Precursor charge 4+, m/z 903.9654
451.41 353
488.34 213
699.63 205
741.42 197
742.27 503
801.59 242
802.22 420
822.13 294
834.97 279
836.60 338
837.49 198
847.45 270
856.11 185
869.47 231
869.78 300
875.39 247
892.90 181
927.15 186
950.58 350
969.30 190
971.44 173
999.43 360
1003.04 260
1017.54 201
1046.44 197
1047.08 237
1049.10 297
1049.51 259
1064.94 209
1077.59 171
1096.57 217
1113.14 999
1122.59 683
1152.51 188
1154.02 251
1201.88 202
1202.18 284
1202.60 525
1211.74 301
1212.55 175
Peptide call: [TMTpro]-YIDSADLEPITSQEEPVRYHEAWQK[TMTpro]
Match confidence: fairly high
PTMs: a TMTpro tag on the N-terminus and a TMTpro tag on K25 | Formula: C150[13C]14H248N36[15N]4O51 | Precursor mass error: -1.9 ppm | Share of listed intensity explained: 27% | Bond coverage: 7 of 24 | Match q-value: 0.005 | Source protein: CTP synthase 1 (CTPS1, P17812) | Protein positions: 336-360 | Organism: Homo sapiens | Precursor neutral mass: 3611.832 Da
Peak assignments:
451.41 353 y1
488.34 213 ?
699.63 205 ?
741.42 197 ?
742.27 503 ?
801.59 242 y17³⁺
802.22 420 ?
822.13 294 ?
834.97 279 ?
836.60 338 y4
837.49 198 y4 isotope
847.45 270 ?
856.11 185 ?
869.47 231 ?
869.78 300 b13²⁺
875.39 247 ?
892.90 181 ?
927.15 186 ?
950.58 350 b22³⁺
969.30 190 ?
971.44 173 ?
999.43 360 ?
1003.04 260 ?
1017.54 201 ?
1046.44 197 y14²⁺
1047.08 237 b16²⁺
1049.10 297 ?
1049.51 259 ?
1064.94 209 ?
1077.59 171 ?
1096.57 217 y15²⁺ or b17²⁺
1113.14 999 ?
1122.59 683 ?
1152.51 188 ?
1154.02 251 ?
1201.88 202 y17²⁺
1202.18 284 ?
1202.60 525 ?
1211.74 301 b8
1212.55 175 b8 isotope

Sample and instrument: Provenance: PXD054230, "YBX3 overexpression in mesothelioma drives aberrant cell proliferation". The sample analysed here came from Homo sapiens. Sample conditions: material: cultured cells; mixed conditions: mesothelioma patient-derived cell lines 7T, 8T, 13T and healthy primary control cells. Protease: trypsin. The instrument in this experiment was Orbitrap Fusion Lumos; ions were fragmented by CID. Fragments were measured at unit resolution, so match them within 0.5 m/z.